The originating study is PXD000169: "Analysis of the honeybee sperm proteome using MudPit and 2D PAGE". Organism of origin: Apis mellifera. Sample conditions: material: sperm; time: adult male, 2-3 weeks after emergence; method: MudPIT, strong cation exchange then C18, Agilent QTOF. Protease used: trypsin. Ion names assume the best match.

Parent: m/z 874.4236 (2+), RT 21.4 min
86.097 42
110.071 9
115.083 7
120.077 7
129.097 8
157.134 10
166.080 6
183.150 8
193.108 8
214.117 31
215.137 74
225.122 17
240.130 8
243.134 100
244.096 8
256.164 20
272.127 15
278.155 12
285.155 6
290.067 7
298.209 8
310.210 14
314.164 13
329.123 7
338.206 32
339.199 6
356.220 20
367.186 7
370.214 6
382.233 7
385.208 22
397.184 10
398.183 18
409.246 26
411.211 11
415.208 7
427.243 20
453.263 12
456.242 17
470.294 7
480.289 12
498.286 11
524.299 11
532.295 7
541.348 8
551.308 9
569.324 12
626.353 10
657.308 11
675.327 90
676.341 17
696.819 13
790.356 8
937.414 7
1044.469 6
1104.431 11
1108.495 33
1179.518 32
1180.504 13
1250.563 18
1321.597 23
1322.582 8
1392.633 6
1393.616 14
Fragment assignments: y2 at 278.155; y3 at 415.208; y5 at 675.327; y6 at 790.356; y7 at 937.414; y9 at 1108.495; y10 at 1179.518; y11 at 1250.563; y12 at 1321.597; y13 at 1392.633; y13++ at 696.819; b2 at 243.134; b3 at 356.220; b4 at 427.243; b5 at 498.286; b6 at 569.324; y3-NH3 at 398.183; b2-H2O at 225.122; b3-H2O at 338.206; b4-H2O at 409.246; b5-H2O at 480.289; b6-H2O at 551.308; a2 at 215.137; a5 at 470.294; int AAA at 214.117; int LAA at 256.164; int AAAA at 285.155; int LLA at 298.209; L/I immonium at 86.097; H immonium at 110.071; y5 isotope at 676.341; y10 isotope at 1180.504; y12 isotope at 1322.582
First choice: ELLAAAAGNFDPYHMK
Reliability: secure
PTMs: none
Calculated mass: 1746.8399 Da
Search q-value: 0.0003
Species: Apis mellifera
Observed mass: 1746.833 Da
Residues whose order the peaks leave open: E1-L2, G8-N9, P12-Y13, M15-K16